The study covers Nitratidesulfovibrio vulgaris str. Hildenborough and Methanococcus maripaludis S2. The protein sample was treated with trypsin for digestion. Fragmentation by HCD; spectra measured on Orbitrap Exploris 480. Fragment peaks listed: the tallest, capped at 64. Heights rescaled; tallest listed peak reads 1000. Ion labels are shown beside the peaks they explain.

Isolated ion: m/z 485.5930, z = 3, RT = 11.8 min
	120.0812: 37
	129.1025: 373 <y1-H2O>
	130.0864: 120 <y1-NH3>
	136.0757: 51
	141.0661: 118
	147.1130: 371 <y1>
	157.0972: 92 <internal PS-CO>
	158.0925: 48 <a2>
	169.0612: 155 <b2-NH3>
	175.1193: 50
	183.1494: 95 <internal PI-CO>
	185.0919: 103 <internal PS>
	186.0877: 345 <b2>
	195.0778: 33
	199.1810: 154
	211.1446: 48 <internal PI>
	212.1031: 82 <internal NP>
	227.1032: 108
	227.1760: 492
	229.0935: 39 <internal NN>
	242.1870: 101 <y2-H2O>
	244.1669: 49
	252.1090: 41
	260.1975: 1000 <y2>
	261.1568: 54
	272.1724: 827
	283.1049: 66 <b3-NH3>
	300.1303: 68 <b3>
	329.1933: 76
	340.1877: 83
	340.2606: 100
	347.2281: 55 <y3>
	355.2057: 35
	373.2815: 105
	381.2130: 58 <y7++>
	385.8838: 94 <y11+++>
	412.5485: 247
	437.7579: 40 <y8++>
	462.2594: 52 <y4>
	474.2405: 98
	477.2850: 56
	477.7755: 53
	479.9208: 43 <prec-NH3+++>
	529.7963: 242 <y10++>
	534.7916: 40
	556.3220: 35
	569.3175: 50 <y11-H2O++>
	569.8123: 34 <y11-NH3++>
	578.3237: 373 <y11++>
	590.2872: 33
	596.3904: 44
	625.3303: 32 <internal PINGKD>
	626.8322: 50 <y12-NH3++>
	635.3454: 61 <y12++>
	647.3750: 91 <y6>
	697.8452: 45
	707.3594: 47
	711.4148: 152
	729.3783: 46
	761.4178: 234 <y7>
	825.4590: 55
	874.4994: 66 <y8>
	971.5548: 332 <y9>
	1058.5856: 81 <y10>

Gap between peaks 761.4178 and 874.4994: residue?
They sit 113.0816 apart, and that matches leucine or isoleucine (L/I) (residue mass 113.0841).

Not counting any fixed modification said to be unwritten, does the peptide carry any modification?
Negative.

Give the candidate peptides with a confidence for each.
1. ANNPSPINGKDSLK, very strong, 99%